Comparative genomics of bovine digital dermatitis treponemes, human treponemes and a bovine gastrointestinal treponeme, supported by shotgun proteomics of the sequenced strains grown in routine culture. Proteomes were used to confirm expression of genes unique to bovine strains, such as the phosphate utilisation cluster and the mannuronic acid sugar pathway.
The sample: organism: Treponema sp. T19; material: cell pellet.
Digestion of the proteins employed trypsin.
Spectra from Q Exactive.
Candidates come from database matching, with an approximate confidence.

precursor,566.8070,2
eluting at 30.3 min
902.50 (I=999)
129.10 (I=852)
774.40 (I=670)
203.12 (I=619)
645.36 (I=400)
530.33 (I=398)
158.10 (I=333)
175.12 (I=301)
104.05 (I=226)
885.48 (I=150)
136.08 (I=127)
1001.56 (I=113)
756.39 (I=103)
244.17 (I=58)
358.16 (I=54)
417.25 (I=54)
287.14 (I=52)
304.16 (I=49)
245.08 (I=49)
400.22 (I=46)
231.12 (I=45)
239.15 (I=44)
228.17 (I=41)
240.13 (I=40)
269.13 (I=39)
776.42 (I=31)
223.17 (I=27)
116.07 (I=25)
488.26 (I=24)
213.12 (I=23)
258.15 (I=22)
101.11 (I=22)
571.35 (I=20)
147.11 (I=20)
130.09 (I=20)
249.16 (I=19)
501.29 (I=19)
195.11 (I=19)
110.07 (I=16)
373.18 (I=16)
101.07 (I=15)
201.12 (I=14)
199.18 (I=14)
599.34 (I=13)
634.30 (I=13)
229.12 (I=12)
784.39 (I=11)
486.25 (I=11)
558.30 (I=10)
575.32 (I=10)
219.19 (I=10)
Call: MVKEDLIER (0.99)
Modifications: none; Chemical formula: C48H85N13O16S; Precursor error: +3.2 ppm; Explained intensity: 72%; Protein: KaiC-like domain-containing protein (HMPREF9195_00760, A0AA87NS20); Observed mass: 1131.599 Da
Matched peaks: 175.12 y1, 304.16 y2, 417.25 y3, 530.33 y4, 645.36 y5, 774.40 y6, 902.50 y7, 1001.56 y8, 501.29 y8^2, 231.12 b2, 488.26 b4, 287.14 y2-NH3, 400.22 y3-NH3, 756.39 y6-H2O, 885.48 y7-NH3, 203.12 a2, 558.30 prec-NH3^2, 201.12 int DL-CO, 228.17 int VK, 229.12 int DL, 240.13 int KE-H2O, 245.08 int ED, 258.15 int KE, 358.16 int EDL, 373.18 int KED, 101.11 imm K, 104.05 imm M